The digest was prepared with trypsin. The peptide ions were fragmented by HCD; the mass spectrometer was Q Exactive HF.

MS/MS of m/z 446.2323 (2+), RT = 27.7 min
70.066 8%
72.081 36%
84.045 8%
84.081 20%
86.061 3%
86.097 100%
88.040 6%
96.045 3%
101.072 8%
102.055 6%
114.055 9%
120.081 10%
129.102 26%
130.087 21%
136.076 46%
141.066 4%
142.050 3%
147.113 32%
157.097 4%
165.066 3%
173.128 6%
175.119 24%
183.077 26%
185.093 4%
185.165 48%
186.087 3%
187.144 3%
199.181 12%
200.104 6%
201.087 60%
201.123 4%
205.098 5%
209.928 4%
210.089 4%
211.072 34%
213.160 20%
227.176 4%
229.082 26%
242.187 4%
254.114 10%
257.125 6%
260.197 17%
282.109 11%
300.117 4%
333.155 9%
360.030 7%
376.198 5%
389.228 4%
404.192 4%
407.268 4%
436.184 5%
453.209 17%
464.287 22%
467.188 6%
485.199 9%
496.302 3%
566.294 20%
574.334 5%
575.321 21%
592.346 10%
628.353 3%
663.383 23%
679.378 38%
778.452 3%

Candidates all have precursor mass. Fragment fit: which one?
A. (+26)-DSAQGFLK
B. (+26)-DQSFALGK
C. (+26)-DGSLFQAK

A. How many b and y ions match? 10 for A, 2 for B and 2 for C.

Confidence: 85%
Fragment matches: imm(Q-NH3) 84.05, imm(K-NH3) 84.08, imm(L/I) 86.10, imm(D) 88.04, imm(Q) 101.07, a1 114.06, imm(F) 120.08, y1-H2O 129.10, y1-NH3 130.09, b1 142.05, y1 147.11, internal QG 186.09, internal AQ 200.10, a2 201.09, internal GF 205.10, b2-H2O 211.07, b2 229.08, y2-H2O 242.19, internal AQG 257.13, y2 260.20, b3-H2O 282.11, b3 300.12, internal QGF 333.16, internal AQGF 404.19, y3 407.27, y4 464.29, b5-H2O 467.19, b5 485.20, y5-NH3 575.32, y5 592.35, y6 663.38